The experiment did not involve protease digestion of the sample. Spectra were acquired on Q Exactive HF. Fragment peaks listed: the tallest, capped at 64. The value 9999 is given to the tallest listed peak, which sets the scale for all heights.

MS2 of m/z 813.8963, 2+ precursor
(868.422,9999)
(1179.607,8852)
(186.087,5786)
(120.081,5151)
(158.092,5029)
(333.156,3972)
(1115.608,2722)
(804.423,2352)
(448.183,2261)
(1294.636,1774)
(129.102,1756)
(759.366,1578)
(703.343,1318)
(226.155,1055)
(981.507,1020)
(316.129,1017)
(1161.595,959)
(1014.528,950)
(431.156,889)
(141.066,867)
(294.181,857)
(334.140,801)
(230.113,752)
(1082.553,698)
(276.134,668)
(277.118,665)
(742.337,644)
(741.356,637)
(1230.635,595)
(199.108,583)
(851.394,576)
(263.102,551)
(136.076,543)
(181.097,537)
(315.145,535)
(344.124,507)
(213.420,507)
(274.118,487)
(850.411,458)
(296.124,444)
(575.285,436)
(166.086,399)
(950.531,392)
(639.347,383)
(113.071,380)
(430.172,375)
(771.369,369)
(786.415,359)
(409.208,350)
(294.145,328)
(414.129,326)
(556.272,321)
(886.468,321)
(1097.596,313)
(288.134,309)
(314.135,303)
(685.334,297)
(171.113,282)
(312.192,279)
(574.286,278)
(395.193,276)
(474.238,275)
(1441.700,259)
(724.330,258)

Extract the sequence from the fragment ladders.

Since the precursor at m/z 813.8963 has charge 2+, its neutral mass is 1625.778 Da.

From the C-terminus, the y series, with water plus one proton (19.018) as its origin:
y1 166.086: +147.068 = F
y2 294.145: +128.059 = Q
y3 395.193: +101.048 = T
y? 771.369: +376.176 = a gap that this step does not resolve
y? 868.422: +97.053 = P
y? 981.507: +113.085 = L/I
y? 1082.553: +101.046 = T
y? 1179.607: +97.054 = P
y? 1294.636: +115.029 = D
y? 1441.700: +147.064 = F
Spacing between the final y ion and MH+: 185.09 = a gap that could be A + N, or G + Q

b ions read from the N-terminal end; the starting point is a proton (1.007):
b2 186.087: +185.080 = a gap that could be A + N, or G + Q
b3 333.156: +147.069 = F
b4 448.183: +115.027 = D
b? 759.366: +311.183 = a gap that this step does not resolve

The steps fix [185.080]FDPTLP[376.176]TQF, where a mass stands for residues that they leave open. I and L are not distinguished.

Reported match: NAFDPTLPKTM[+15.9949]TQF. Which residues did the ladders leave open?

The gap of 185.080 is NA, calculated 185.080.
The gap of 376.176 is KTM[+15.9949], calculated 376.178.
Peptide mass: 1625.776 Da (calculated).

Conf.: 99%
Ions assigned:
166.09 → y_1 +F
294.15 → y_2 +Q
395.19 → y_3 +T
771.37 → y_6 +KTM[+15.9949]
868.42 → y_7 +P
981.51 → y_8 +L
1082.55 → y_9 +T
1179.61 → y_10 +P
1294.64 → y_11 +D
1441.70 → y_12 +F
186.09 → b_2 +NA
333.16 → b_3 +F
448.18 → b_4 +D
759.37 → b_7 +PTL
276.13 → y_2-H2O
277.12 → y_2-NH3
804.42 → y_7-CH4SO
850.41 → y_7-H2O
851.39 → y_7-NH3
1115.61 → y_10-CH4SO
1161.60 → y_10-H2O
1230.64 → y_11-CH4SO
315.15 → b_3-H2O
316.13 → b_3-NH3
430.17 → b_4-H2O
431.16 → b_4-NH3
741.36 → b_7-H2O
742.34 → b_7-NH3
158.09 → a_2
171.11 → internal-PT-CO
181.10 → internal-PT-H2O
199.11 → internal-PT
226.16 → internal-PK
230.11 → internal-TQ
263.10 → internal-FD
294.18 → internal-PTL-H2O
296.12 → internal-DPT-H2O
312.19 → internal-PTL
314.14 → internal-DPT
334.14 → internal-AFD
474.24 → internal-PKTM[+15.9949]
575.29 → internal-PKTM[+15.9949]T
703.34 → internal-PKTM[+15.9949]TQ
120.08 → imm. F